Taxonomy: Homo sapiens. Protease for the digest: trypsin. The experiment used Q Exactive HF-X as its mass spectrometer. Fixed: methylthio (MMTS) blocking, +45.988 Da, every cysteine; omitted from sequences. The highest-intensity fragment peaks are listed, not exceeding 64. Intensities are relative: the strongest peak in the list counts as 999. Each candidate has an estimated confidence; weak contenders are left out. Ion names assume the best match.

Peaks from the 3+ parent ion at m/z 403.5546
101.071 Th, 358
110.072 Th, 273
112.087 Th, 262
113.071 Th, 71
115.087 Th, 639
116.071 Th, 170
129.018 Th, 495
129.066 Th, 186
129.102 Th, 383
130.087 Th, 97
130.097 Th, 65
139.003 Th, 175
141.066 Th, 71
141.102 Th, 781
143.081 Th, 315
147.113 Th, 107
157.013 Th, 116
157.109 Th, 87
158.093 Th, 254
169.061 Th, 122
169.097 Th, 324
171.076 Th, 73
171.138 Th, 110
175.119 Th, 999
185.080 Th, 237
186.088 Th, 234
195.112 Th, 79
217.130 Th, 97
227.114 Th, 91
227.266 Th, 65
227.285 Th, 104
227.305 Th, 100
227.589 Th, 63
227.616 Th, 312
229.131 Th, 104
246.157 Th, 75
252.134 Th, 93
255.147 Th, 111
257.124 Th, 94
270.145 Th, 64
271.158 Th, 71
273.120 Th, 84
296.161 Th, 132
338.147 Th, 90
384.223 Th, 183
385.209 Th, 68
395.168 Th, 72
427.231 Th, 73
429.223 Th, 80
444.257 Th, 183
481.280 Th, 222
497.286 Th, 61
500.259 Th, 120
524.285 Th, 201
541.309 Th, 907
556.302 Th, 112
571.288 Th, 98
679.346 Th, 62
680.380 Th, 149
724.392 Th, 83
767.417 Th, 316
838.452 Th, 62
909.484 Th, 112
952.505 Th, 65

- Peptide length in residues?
  It has 12 residues.

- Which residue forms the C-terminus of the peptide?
  R, arginine.

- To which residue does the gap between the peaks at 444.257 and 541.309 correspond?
  For a gap of 97.052, the match is proline (P), with residue mass 97.053.

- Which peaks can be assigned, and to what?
    175.119 y1+ +R
  246.157 y2+ +A
  444.257 y4+ +PT
  541.309 y5+ +P
  271.158 y5++
  556.302 y11++
  169.097 b2+ +PA
  157.109 y1-H2O+
  158.093 y1-NH3+
  229.131 y2-NH3+
  427.231 y4-NH3+
  524.285 y5-NH3+
  680.380 y6-NH3+
  767.417 y7-NH3+
  952.505 y9-NH3+
  141.102 a2+
  252.134 internal-PTA-H2O
  257.124 internal-AGQ
  270.145 internal-PTA
  273.120 internal-GQS
  296.161 internal-PPT
  429.223 internal-GQSR
  101.071 immonium Q
  112.087 immonium R-NH3

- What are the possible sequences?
  PAAGQSRPPTAR
Assignment confidence: secure, 99%

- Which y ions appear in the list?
  y1, y2, y4, y5 and y11.